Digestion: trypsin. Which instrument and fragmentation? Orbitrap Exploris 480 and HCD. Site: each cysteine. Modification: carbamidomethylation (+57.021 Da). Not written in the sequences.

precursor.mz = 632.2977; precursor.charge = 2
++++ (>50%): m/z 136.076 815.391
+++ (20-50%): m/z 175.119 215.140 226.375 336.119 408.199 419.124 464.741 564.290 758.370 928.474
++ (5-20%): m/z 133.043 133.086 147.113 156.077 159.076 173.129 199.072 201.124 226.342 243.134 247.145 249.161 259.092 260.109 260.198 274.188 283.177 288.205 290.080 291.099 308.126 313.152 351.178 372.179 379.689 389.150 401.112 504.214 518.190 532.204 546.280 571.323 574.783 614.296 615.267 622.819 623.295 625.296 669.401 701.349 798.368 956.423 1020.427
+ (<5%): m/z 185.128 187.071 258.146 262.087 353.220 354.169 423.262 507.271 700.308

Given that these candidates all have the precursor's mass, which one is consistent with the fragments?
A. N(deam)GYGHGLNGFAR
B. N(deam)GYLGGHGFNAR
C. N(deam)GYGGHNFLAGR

Best fit: B

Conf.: 0.99
Fragment assignments: 175.119 (y1); 507.271 (y4); 564.290 (y5); 701.349 (y6); 351.178 (y6(2+)); 758.370 (y7); 379.689 (y7(2+)); 815.391 (y8); 408.199 (y8(2+)); 928.474 (y9); 464.741 (y9(2+)); 574.783 (y11(2+)); 336.119 (b3); 700.308 (b7); 798.368 (y8-17); 308.126 (a3); 623.295 (parent-18(2+)); 136.076 (imm. Y)